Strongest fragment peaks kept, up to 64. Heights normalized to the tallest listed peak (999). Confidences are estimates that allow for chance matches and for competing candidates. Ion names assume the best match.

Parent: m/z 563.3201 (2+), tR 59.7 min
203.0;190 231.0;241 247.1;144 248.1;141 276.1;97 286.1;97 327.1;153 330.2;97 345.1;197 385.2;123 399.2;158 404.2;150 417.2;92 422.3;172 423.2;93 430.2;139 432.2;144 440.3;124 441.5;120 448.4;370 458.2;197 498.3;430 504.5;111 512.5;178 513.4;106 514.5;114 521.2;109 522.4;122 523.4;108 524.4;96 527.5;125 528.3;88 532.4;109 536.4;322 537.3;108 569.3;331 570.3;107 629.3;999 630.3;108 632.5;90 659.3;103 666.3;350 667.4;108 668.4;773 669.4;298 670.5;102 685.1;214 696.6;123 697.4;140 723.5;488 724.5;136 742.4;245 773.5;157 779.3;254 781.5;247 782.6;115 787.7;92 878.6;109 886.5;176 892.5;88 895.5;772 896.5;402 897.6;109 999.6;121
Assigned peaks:
* 422.3 = y3 +FKK
* 569.3 = y4 +F
* 668.4 = y5 +V
* 781.5 = y6 +L
* 895.5 = y7 +N
* 448.4 = y7++
* 231.0 = b2 +TE
* 345.1 = b3 +N
* 458.2 = b4 +L
* 327.1 = b3-H2O
* 203.0 = a2
* 570.3 = y4 M+1
* 669.4 = y5 M+1
* 782.6 = y6 M+1
* 896.5 = y7 M+1
Top hit: TENLVFFKK
Confidence in the match: 99%
Elemental formula: C54H84N12O14
Calculated mass: 1124.6230 Da
Precursor error: +2.4 ppm
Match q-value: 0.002
Protein match: Serine protease, subtilase family active site (mhp287, Q601B5)

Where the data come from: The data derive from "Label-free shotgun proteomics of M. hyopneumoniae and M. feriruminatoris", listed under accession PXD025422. The study covers Mesomycoplasma hyopneumoniae 232 and Mycoplasma feriruminatoris. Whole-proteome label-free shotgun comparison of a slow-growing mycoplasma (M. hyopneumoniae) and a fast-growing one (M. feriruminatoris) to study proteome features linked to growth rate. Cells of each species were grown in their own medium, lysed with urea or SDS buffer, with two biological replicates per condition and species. The sample: strain: 232; material: cells; medium: Hayflick medium without glucose with 0.5% sodium pyruvate; time: 48 h growth. Enzymatic digestion was performed using trypsin. MS2 spectra: CID, acquired on LTQ Orbitrap Velos. Fragments were measured at unit resolution, so match them within 0.5 m/z.